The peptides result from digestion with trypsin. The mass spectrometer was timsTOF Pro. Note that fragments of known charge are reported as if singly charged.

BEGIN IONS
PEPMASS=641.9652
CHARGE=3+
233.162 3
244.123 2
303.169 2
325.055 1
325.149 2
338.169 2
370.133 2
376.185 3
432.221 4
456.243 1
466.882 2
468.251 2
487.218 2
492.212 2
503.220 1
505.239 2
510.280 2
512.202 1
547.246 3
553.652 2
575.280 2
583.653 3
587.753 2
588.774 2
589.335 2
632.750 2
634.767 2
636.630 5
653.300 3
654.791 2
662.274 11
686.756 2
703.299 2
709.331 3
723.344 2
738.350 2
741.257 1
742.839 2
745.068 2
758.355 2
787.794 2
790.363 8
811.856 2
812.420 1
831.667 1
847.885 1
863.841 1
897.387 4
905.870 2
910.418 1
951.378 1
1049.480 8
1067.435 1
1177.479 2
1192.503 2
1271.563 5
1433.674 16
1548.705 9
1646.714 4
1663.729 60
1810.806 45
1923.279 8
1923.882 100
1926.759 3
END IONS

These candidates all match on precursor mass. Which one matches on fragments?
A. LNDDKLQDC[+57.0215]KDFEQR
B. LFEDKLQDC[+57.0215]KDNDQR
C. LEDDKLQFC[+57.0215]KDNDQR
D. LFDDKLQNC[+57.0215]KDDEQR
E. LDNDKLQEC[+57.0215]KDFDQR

Answer: D

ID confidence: 99%
Annotated peaks: y3 432.221; y4 547.246; y5 662.274; y6 790.363; y9 1192.503; y10++ 653.300; y11 1433.674; y12 1548.705; y13 1663.729; y14 1810.806; b3 376.185; y9-H2O++ 587.753; y13-NH3 1646.714; y14-NH3++ 897.387; a2 233.162; prec 1923.882